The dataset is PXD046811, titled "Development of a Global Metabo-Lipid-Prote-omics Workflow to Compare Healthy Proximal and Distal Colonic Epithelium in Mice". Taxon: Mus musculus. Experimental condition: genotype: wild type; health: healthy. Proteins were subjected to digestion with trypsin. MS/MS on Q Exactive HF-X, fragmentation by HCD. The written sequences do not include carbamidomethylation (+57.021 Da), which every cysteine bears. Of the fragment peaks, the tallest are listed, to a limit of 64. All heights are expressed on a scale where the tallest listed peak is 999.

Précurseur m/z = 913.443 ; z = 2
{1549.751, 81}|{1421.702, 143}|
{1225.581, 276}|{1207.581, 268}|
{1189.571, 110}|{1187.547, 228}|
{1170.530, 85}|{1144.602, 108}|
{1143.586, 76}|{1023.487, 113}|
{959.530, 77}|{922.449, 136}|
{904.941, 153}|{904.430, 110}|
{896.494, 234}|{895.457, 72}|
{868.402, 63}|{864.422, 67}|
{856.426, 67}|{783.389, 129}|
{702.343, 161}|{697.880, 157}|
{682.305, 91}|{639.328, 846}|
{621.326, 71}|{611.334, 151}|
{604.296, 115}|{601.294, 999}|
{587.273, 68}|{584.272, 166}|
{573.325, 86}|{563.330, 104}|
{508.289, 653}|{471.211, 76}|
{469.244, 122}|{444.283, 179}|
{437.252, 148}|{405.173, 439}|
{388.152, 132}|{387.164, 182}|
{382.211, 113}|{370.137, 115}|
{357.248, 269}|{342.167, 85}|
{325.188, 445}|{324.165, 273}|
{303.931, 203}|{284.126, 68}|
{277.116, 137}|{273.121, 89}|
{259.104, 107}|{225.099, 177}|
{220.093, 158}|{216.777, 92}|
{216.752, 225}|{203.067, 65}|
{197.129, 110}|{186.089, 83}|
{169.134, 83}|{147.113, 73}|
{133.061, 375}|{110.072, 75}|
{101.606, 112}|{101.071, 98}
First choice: SHVLAMPGETTTPVQGSN
Confidence: almost certain, 99%
Molecular formula: C76H124N22O28S; Calculated monoisotopic mass: 1824.8676 Da; Taxon: Mus musculus; Observed mass: 1824.871 Da; Order not fixed by the main ion series: S1-H2, P7-E9, P13-V14
Peak annotations: imm(Q) at 101.071 | imm(H) at 110.072 | y1+ at 133.061 | int PV-CO at 169.134 | int QG at 186.089 | int PV at 197.129 | y2-NH3+ at 203.067 | y2+ at 220.093 | b2+ at 225.099 | y3-H2O+ at 259.104 | int QGS at 273.121 | y3+ at 277.116 | int PGE at 284.126 | b3+ at 324.165 | int PVQ at 325.188 | int PVQG at 382.211 | y4-H2O+ at 387.164 | y4-NH3+ at 388.152 | y4+ at 405.173 | b4+ at 437.252 | int PVQGS at 469.244 | b5+ at 508.289 | y6-NH3+ at 584.272 | y6+ at 601.294 | b12-H2O++ at 604.296 | a6+ at 611.334 | b6-H2O+ at 621.326 | b6+ at 639.328 | y7+ at 702.343 | y9+ at 904.430 | precursor-NH3++ at 904.941 | b9+ at 922.449 | b10+ at 1023.487 | y12-NH3+ at 1170.530 | y12+ at 1187.547 | b12-H2O+ at 1207.581 | b12+ at 1225.581 | b14+ at 1421.702 | b15+ at 1549.751